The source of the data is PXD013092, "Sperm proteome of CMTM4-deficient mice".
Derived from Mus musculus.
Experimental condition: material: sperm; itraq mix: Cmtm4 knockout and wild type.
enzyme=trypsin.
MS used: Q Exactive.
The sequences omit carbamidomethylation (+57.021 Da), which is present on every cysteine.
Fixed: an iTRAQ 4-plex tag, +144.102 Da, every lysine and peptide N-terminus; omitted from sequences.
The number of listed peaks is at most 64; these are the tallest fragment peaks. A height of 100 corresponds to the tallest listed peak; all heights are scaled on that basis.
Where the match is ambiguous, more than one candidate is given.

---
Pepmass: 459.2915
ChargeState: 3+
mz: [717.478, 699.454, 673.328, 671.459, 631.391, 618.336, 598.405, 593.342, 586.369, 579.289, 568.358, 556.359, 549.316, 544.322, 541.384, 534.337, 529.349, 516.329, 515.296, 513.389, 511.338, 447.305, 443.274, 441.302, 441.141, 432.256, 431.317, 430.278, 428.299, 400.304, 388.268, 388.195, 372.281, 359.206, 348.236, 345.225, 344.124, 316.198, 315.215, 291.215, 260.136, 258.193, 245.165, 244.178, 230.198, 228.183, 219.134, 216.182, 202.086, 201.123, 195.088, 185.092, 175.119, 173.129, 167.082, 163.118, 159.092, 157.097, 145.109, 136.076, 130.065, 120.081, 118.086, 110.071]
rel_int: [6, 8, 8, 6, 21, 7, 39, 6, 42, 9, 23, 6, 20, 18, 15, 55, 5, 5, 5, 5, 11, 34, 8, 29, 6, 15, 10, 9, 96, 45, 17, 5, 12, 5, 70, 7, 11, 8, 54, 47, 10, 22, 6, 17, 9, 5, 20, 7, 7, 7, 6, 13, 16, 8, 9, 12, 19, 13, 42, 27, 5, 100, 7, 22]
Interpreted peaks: 120.081 immonium F, 145.109 intact tag, 157.097 internal VG, 167.082 internal PS-H2O, 185.092 internal PS, 216.182 a1, 244.178 b1, 291.215 y1, 315.215 b2, 316.198 y5++, 348.236 y2, 400.304 a3, 428.299 b3, 430.278 y3-NH3, 447.305 y3, 513.389 a4, 516.329 y4-H2O, 534.337 y4, 541.384 b4, 598.405 b5, 631.391 y5
Suggested sequence: VALIGFPSVGK (0.99)
Matched intensity: 58%
Backbone bonds with an ion: 10 of 10
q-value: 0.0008
Residues whose order the peaks leave open: none